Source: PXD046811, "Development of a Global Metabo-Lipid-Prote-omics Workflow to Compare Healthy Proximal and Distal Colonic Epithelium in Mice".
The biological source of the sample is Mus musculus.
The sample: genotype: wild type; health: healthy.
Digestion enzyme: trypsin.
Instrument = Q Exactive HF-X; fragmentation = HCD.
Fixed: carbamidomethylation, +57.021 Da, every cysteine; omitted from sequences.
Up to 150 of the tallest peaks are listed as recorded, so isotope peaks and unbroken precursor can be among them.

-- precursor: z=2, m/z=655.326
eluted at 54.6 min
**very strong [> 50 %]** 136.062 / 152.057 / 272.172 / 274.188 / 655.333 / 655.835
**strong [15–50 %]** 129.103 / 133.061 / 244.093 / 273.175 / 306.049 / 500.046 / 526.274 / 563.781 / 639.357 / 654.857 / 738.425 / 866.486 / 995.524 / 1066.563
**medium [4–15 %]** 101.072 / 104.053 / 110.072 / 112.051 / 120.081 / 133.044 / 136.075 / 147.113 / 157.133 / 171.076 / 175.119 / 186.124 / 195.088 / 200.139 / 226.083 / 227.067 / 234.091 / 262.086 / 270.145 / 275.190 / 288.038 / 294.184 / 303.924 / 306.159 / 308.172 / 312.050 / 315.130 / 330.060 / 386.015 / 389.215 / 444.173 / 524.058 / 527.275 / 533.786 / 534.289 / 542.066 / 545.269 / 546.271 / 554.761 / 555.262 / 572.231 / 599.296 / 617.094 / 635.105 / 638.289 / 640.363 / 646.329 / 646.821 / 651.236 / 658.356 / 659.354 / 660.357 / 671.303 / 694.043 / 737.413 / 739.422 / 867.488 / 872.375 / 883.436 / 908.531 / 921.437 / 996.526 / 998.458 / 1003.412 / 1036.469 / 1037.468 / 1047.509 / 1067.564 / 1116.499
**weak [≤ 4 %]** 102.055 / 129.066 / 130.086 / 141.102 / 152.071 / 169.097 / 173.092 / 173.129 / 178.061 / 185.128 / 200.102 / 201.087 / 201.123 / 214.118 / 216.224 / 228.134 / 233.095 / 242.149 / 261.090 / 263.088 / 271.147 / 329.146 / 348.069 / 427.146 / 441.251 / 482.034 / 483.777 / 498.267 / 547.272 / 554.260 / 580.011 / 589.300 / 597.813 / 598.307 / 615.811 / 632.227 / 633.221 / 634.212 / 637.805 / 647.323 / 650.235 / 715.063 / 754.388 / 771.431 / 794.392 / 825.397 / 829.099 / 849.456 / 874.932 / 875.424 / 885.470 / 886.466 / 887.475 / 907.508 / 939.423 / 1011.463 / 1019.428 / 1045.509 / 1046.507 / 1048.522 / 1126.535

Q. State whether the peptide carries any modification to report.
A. Nope.

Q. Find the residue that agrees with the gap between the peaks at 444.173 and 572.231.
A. Observed 128.058, residue mass 128.059, matched to glutamine (Q).

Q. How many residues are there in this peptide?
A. Residues: 11.

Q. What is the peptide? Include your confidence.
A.
* DQAEQVLHDVR - near certain, 99%

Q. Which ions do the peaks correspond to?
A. y1 at 175.119, y2 at 274.188, y3 at 389.215, y4 at 526.274, y5 at 639.357, y6 at 738.425, y7 at 866.486, y8 at 995.524, y8(2+) at 498.267, y9 at 1066.563, y9(2+) at 533.786, y10(2+) at 597.813, b2 at 244.093, b3 at 315.130, b4 at 444.173, b5 at 572.231, b6 at 671.303, b8 at 921.437, b9 at 1036.469, y7-NH3 at 849.456, y10-NH3(2+) at 589.300, b2-H2O at 226.083, b2-NH3 at 227.067, b4-NH3 at 427.146, prec-H2O(2+) at 646.329, prec-NH3(2+) at 646.821, prec(2+) at 655.333, QAE internal at 329.146, Q immonium at 101.072, E immonium at 102.055, H immonium at 110.072, y2+i at 275.190, y4+i at 527.275, y9(2+)+i at 534.289, y5+i at 640.363, prec-NH3(2+)+i at 647.323, prec(2+)+i at 655.835, y6+i at 739.422, y7+i at 867.488, y8+i at 996.526, b9+i at 1037.468, y9+i at 1067.564

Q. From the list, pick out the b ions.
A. b2, b3, b4, b5, b6, b8 and b9.

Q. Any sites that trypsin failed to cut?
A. Zero missed sites.

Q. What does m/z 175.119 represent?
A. Assignment for m/z 175.119: y1, i.e. the last residue (R), charge 1+.

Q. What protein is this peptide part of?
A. Trifunctional purine biosynthetic protein adenosine-3 (Gart, Q64737), residues 744 to 754.